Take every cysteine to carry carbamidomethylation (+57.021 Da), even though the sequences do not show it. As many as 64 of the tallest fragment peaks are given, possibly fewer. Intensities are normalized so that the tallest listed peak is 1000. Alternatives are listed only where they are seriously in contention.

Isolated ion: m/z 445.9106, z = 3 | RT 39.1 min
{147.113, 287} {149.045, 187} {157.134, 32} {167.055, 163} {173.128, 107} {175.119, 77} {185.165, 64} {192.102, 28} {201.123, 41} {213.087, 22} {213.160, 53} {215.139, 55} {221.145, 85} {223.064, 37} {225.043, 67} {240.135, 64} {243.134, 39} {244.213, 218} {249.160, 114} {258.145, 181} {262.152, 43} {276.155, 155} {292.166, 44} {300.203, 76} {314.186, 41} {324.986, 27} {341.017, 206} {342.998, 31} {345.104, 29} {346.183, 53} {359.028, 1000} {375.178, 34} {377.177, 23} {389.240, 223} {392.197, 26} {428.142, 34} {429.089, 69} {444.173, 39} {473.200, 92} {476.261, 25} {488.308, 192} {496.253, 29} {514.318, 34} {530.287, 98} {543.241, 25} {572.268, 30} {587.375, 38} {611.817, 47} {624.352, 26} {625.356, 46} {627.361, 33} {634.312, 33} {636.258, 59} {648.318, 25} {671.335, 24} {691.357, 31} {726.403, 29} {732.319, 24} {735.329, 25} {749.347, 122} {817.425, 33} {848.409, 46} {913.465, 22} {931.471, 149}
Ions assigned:
y1: 147.113
y2: 276.155
y3: 389.240
y4: 488.308
y5: 587.375
y7: 817.425
y8: 931.471
y9^2: 530.287
y10^2: 611.817
b5: 634.312
b6: 749.347
b6^2: 375.178
b7: 848.409
y2-H2O: 258.145
y8-H2O: 913.465
b6-NH3: 732.319
a2: 249.160
int NDD: 345.104
int NDDV: 444.173
int KNDD: 473.200
Assignment: LYKNDDVVLEK
How sure: 0.99
Mods: none
Chemical formula: C60H98N14O20
Theoretical neutral mass: 1334.7082 Da
Explained intensity: 36%
Protein match: Uncharacterized protein (EHI_068510, C4LU42)
Position in protein: 680-690
Order not shown by the fragments: none

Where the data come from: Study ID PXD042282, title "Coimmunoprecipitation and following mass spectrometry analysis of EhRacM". Sample species: Entamoeba histolytica HM-1:IMSS. Conditions of this sample: strain: HM-1:IMSS; material: trophozoites; genotype: empty vector (pEhEx-HA mock); treatment: DSP crosslinking; medium: BIS medium; extract: anti-HA co-immunoprecipitation eluate. Enzyme used for proteolysis: trypsin. For these measurements the instrument was Orbitrap Fusion Lumos.